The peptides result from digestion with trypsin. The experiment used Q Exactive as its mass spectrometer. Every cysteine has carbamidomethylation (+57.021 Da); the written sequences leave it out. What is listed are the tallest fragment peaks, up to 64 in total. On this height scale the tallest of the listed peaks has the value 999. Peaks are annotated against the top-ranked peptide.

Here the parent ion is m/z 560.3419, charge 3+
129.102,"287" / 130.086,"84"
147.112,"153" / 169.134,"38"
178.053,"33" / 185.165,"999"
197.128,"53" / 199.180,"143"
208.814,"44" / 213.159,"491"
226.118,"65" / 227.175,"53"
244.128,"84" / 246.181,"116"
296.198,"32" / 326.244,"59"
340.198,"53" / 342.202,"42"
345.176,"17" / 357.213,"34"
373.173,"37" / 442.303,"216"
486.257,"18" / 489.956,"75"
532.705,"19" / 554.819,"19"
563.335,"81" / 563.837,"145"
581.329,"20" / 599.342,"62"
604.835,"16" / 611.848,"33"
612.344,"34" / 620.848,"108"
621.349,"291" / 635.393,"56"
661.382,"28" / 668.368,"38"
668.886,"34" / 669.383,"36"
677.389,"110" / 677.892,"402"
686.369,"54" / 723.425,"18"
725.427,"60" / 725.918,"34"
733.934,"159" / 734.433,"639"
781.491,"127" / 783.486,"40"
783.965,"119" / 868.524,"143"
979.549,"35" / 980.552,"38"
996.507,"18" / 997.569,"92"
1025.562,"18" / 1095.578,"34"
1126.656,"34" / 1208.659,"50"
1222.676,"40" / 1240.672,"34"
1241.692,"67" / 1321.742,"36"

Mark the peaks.
y(1) 147.112; y(2) 246.181; y(4) 442.303; y(7) 781.491; y(8) 868.524; y(9) 997.569; y(10)++ 563.335; y(11)++ 620.848; y(12)++ 677.389; y(13)++ 733.934; b(2) 213.159; b(3) 326.244; y(1)-H2O 129.102; y(1)-NH3 130.086; y(9)-H2O 979.549; y(10)-NH3++ 554.819; y(11)-H2O 1222.676; y(11)-H2O++ 611.848; a(2) 185.165; int(PV-CO) 169.134; int(PV) 197.128; int(IL-CO) 199.180; int(IL) 227.175; int(DK) 244.128; int(PVV) 296.198; int(PNK) 340.198; int(ILD) 342.202; int(KES) 345.176; int(LDK) 357.213; int(DKE) 373.173; int(LDKE) 486.257; y(11)-H2O++ M+1 612.344; y(9)-H2O M+1 980.552

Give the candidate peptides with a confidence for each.
LVILDKESPNKPVVK
Certainty: 99%

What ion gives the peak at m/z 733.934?
Peak m/z 733.934 -> y(13)++: the last 13 residues (ILDKESPNKPVVK), charge 2+.

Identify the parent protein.
DNA-directed RNA polymerase subunit beta (rpoB, A0A2S8I1E8, Burkholderia cepacia), residues 106 to 120 (not unique: other genes encoding it, 1).

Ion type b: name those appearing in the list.
b2 and b3.